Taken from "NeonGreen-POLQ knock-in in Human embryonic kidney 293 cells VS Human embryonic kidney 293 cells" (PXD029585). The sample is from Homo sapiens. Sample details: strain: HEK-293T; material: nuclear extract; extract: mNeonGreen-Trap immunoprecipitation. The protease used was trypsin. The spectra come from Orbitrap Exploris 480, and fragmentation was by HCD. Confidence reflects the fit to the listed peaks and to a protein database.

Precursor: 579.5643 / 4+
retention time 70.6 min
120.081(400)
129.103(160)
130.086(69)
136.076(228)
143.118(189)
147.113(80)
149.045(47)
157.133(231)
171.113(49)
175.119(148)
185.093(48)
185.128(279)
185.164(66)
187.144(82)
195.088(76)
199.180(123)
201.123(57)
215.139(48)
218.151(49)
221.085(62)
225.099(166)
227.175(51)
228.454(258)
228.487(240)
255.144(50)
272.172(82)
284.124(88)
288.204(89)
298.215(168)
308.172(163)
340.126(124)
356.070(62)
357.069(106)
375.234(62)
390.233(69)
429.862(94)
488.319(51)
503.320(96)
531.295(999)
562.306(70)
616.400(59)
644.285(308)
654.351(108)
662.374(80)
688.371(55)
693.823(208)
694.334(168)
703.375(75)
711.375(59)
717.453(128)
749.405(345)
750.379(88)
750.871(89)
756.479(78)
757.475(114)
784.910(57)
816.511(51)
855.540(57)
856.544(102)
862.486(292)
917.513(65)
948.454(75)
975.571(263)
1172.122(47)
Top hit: SHDPEEAIRHDVIVTIITAAK
Match confidence: secure, 99%
Chemical formula: C101H167N29O33
Calculated mass: 2314.2281 Da
Precursor mass error: -0.0 ppm
Share of listed intensity explained: 21%
Organism: Homo sapiens
Peak identities:
ion	m/z
y1-H2O	129.103
y1-NH3	130.086
y1	147.113
y2-NH3	201.123
y2	218.151
b2	225.099
b3	340.126
y4	390.233
b11^3+	429.862
y5	503.320
y6	616.400
b11^2+	644.285
b12^2+	693.823
y7	717.453
b13^2+	750.379
y8	816.511
Looks chimeric with: ALLLSSVLSEK [z=2] - b2 185.128, b3 298.215, y6 662.374, y7 749.405, y8 862.486, y9 975.571